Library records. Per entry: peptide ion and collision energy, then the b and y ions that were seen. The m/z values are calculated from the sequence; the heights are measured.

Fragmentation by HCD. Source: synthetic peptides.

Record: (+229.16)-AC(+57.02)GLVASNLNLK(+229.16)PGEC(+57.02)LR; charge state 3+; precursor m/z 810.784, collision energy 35
<pre>
[175.119 31] = y1
[288.203 5] = y2
[301.207 24] = b1
[448.234 20] = y3
[461.238 12] = b2
[518.259 20] = b3
[544.808 9] = y7 2+
[577.276 2] = y4
[601.350 9] = y8 2+
[631.344 59] = b4
[634.298 6] = y5
[658.371 8] = y9 2+
[714.913 8] = y10 2+
[730.412 45] = b5
[731.350 100] = y6
[771.935 3] = y11 2+
[801.449 30] = b6
[815.451 5] = y12 2+
[850.500 42] = b12 2+
[888.481 15] = b7
[900.504 7] = y14 2+
[927.537 1] = b14 2+
[957.046 2] = y15 2+
[985.556 7] = y16 2+
[992.059 6] = b15 2+
[1002.524 27] = b8
[1065.572 10] = y17 2+
[1072.074 3] = b16 2+
[1088.608 19] = y7
[1115.608 11] = b9
[1128.616 14] = b17 2+
[1201.693 12] = y8
[1229.651 12] = b10
[1315.735 18] = y9
[1342.735 10] = b11
[1428.819 5] = y10
[1542.862 10] = y11
[1629.894 10] = y12
[1700.932 14] = y13
[1800.000 5] = y14
</pre>

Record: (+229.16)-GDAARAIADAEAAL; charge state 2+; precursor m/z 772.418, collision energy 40
<pre>
[203.139 15] = y2
[287.192 7] = b1
[402.219 29] = b2
[403.219 5] = y4
[442.761 6] = b7 2+
[473.256 8] = b3
[474.256 2] = y5
[478.280 7] = b8 2+
[535.793 100] = b9 2+
[536.293 69] = y11 2+
[544.293 11] = b4
[635.833 44] = b11 2+
[671.352 18] = b12 2+
[700.394 4] = b5
[771.431 2] = b6
[1070.579 12] = b9
[1071.579 10] = y11
[1142.616 6] = y12
[1270.659 6] = b11
[1341.696 2] = b12
</pre>

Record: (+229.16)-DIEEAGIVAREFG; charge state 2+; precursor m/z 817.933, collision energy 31
<pre>
[223.108 9] = y2
[345.197 100] = b1
[458.281 36] = b2
[508.251 9] = y4
[579.289 18] = y5
[587.324 55] = b3
[642.361 64] = b10 2+
[678.357 18] = y6
[706.883 55] = b11 2+
[716.366 64] = b4
[780.417 36] = b12 2+
[787.404 27] = b5
[791.441 9] = y7
[844.425 55] = b6
[848.462 36] = y8
[919.500 55] = y9
[957.509 64] = b7
[1048.542 36] = y10
[1056.578 27] = b8
[1127.615 9] = b9
[1177.585 27] = y11
[1290.669 36] = y12
</pre>

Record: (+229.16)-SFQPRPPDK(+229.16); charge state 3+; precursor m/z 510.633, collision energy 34
<pre>
[294.681 6] = y3 2+
[317.202 12] = b1
[343.208 56] = y4 2+
[376.276 50] = y1
[423.245 100] = b5 2+
[464.271 19] = b2
[469.785 12] = y6 2+
[491.303 12] = y2
[533.814 6] = y7 2+
[577.811 50] = b8 2+
[588.355 31] = y3
[592.329 69] = b3
[607.348 12] = y8 2+
[685.408 94] = y4
[689.382 19] = b4
</pre>

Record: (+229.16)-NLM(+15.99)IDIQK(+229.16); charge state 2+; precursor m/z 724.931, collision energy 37
<pre>
[344.213 100] = b1
[376.276 67] = y1
[457.297 63] = b2
[504.334 47] = y2
[604.333 15] = b3
[617.418 94] = y3
[717.417 26] = b4
[732.445 44] = y4
[832.444 24] = b5
[845.529 31] = y5
[945.528 7] = b6
[992.565 4] = y6
[1073.586 4] = b7
[1105.649 3] = y7
</pre>